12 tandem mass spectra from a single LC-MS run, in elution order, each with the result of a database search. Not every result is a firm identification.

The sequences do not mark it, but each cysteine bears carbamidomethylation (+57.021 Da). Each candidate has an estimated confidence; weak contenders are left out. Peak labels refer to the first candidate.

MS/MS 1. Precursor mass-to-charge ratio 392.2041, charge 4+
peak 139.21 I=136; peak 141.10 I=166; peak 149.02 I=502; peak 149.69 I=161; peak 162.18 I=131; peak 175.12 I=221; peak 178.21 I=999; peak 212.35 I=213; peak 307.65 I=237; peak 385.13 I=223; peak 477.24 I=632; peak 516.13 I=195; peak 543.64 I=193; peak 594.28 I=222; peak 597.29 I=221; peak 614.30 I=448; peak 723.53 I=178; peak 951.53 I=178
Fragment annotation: 175.12 -> y1 +R; 477.24 -> y4 +SQS; 614.30 -> y5 +H; 307.65 -> y5(2+); 385.13 -> b3 +CSH
Peptide call: CSHLLVK(+114.04)HSQSR (0.90)
Share of listed intensity explained: 33% | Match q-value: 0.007

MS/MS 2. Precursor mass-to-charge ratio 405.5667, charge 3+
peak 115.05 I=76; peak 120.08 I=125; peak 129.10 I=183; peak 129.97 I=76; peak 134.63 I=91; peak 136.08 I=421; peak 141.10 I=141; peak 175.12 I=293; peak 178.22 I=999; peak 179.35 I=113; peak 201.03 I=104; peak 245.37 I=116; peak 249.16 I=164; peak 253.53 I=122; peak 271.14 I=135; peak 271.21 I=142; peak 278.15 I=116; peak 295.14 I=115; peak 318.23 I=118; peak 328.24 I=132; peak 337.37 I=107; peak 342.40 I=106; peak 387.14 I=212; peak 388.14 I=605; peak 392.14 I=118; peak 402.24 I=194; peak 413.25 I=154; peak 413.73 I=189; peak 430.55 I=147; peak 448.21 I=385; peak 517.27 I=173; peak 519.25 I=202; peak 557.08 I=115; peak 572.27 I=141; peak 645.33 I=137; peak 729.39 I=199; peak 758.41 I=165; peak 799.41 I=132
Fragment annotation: 175.12 -> y1 +R; 402.24 -> y3 +NL; 517.27 -> y4 +D; 645.33 -> y5 +Q; 758.41 -> y6 +L
Peptide call: LTK(+114.04)LQDNLR (0.90)
Share of listed intensity explained: 13% | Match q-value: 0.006

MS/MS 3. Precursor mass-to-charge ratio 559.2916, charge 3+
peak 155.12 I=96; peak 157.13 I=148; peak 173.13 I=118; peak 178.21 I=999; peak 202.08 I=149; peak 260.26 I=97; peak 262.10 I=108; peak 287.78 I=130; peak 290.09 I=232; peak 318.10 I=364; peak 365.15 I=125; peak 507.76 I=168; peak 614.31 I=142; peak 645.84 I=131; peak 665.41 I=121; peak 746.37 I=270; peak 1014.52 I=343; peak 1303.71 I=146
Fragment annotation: 614.31 -> y5; 1014.52 -> y8 +SK(+114.04)A; 507.76 -> y8(2+); 645.84 -> y10(2+) +YI; 746.37 -> y12(2+) +SN; 157.13 -> a2
Peptide call: LASNYISK(+114.04)AGICHK (0.90)
Share of listed intensity explained: 31% | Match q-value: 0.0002

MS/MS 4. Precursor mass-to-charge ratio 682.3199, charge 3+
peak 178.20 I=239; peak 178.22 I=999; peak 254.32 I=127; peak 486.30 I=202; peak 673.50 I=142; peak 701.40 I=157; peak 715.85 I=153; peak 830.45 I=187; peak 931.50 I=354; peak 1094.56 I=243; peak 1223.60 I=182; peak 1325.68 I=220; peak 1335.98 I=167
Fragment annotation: 701.40 -> y5; 830.45 -> y6 +E; 931.50 -> y7 +T; 1094.56 -> y8 +Y; 1223.60 -> y9 +E
Peptide call: TCSVCITEYTEGNK(+114.04)LR (0.90)
Share of listed intensity explained: 33% | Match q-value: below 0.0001

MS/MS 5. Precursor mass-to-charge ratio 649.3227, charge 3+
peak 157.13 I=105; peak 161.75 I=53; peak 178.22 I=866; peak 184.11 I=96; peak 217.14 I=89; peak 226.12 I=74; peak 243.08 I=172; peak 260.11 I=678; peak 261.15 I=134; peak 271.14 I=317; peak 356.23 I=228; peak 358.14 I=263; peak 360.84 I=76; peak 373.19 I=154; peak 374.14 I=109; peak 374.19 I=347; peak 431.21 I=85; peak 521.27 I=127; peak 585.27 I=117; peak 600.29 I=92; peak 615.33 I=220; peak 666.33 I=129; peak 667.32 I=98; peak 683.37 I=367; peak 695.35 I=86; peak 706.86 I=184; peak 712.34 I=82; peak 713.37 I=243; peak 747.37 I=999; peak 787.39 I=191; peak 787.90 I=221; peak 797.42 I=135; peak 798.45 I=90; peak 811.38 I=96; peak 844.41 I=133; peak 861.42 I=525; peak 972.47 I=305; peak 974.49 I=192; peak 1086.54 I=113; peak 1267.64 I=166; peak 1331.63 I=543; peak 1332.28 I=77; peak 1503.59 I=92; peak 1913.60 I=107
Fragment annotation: 261.15 -> y2 +NK; 521.27 -> y4 +M(+15.99)L; 747.37 -> y6 +PE; 374.19 -> y6(2+); 861.42 -> y7 +N; 431.21 -> y7(2+); 974.49 -> y8 +I; 1331.63 -> y11 +PME; 666.33 -> y11(2+); 787.39 -> y12(2+) +K(+114.04); 260.11 -> b2 +MQ; 373.19 -> b3 +L; 615.33 -> b4 +K(+114.04); 972.47 -> b7 +PME; 600.29 -> b9(2+) +IN; 356.23 -> y3-H2O; 683.37 -> y6-CH4SO; 797.42 -> y7-CH4SO; 1267.64 -> y11-CH4SO; 243.08 -> b2-NH3; 695.35 -> b5-NH3; 358.14 -> PME internal; 374.14 -> PEM(+15.99) internal; 585.27 -> PMEIN internal; 787.90 -> y12(2+)+i
Peptide call: MQLK(+114.04)PMEINPEM(+15.99)LNK (0.99)
Share of listed intensity explained: 69% | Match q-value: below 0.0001

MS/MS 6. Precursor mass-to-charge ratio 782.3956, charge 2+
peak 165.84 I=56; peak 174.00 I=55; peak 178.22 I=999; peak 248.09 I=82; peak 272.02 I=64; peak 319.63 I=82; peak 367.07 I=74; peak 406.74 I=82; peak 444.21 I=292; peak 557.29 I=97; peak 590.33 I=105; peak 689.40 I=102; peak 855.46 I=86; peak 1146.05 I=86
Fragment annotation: 248.09 -> y2 +ND; 444.21 -> y4 +PV; 557.29 -> y5 +I; 590.33 -> AYK(+114.04)I internal
Peptide call: VNSMVAYK(+114.04)IPVND (0.90)
Share of listed intensity explained: 25% | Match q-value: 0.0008

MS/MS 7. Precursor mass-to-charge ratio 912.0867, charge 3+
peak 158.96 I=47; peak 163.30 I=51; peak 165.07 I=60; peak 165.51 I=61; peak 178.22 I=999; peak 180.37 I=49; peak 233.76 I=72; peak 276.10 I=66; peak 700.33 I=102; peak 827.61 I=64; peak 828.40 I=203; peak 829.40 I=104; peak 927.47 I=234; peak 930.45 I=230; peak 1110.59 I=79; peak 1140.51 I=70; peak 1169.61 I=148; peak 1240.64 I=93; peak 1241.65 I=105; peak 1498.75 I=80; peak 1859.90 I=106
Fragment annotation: 700.33 -> y5; 828.40 -> y6 +Q; 927.47 -> y7 +V; 1169.61 -> y8 +K(+114.04); 1240.64 -> y9 +A; 1498.75 -> y11 +EE; 1859.90 -> y14 +PTY; 930.45 -> y14(2+); 276.10 -> b2 +M(+15.99)Q; 1241.65 -> y9+i
Peptide call: M(+15.99)QNNEELPTYEEAK(+114.04)VQSQYFR (0.90)
Share of listed intensity explained: 45% | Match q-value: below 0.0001

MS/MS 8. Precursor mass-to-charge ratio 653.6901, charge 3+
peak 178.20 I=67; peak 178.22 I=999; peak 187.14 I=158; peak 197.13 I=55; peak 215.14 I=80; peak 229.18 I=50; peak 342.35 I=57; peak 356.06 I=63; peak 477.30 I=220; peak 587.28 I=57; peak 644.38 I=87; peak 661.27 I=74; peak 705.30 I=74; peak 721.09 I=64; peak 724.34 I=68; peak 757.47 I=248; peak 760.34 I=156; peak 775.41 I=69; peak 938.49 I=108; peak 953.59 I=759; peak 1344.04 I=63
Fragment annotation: 644.38 -> y4; 757.47 -> y5 +L; 953.59 -> y7 +PV; 477.30 -> y7(2+); 661.27 -> b6; 760.34 -> b7 +V; 197.13 -> VP internal
Peptide call: TTEAEEVFVPVLNIK(+114.04)R (0.90)
Share of listed intensity explained: 45% | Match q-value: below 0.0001

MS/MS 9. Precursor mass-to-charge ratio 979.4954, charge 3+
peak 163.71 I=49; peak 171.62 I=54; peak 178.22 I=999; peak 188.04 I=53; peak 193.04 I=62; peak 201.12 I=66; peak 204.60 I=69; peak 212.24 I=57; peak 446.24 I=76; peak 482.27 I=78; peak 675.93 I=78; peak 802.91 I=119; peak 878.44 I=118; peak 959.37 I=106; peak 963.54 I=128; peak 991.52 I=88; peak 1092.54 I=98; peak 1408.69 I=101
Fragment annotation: 878.44 -> y8; 991.52 -> y9 +I; 1408.69 -> y13; 802.91 -> y15(2+) +PV; 201.12 -> a2
Peptide call: DIYDQK(+114.04)LTLQPVDNSTISLQMGTNK (0.60)

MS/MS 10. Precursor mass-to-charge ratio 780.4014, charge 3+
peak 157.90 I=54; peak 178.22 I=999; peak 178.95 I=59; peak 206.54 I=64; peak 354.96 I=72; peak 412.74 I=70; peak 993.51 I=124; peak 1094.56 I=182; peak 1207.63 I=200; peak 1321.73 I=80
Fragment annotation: 993.51 -> y7; 1094.56 -> y8 +T; 1207.63 -> y9 +L
Peptide call: IAFTDADDVAILTYVK(+114.04)ENAR (0.60)

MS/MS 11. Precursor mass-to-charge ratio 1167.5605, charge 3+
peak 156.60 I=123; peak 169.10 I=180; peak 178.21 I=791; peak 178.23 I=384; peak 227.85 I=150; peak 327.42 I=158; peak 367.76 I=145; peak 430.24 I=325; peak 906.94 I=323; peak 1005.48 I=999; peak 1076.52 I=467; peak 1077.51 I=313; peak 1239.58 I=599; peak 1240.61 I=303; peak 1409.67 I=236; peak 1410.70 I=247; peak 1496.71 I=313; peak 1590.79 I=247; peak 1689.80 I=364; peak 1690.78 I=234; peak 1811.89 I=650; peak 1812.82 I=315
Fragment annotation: 430.24 -> y4; 1005.48 -> y8; 1076.52 -> y9 +A; 1239.58 -> y10 +Y; 1409.67 -> y12 +GL; 1496.71 -> y13 +S; 1811.89 -> y16 +PAF; 1689.80 -> b14; 169.10 -> PA internal
Peptide call: LAK(+114.04)EVGTSYGCYFVPAFSGLYAPYWEPSAR (0.60)

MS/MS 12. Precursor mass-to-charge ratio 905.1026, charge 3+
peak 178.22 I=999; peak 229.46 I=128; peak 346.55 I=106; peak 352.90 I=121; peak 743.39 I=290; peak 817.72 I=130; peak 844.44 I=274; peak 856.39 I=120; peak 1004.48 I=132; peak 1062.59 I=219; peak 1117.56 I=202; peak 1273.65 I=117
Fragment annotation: 743.39 -> y6; 844.44 -> y7 +T; 1004.48 -> y8 +C; 1117.56 -> y9 +L
Peptide call: DVK(+114.04)FPLMLDMYELCTPELQEK (0.60)

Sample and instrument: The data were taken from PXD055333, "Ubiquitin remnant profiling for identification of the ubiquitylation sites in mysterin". Taxonomy: Homo sapiens. Conditions of this sample: strain: HEK293T; material: cells; extract: K-ε-GG ubiquitin remnant peptide enrichment. Peptides were produced with trypsin as the protease. MS/MS on Orbitrap Fusion Lumos, fragmentation by HCD.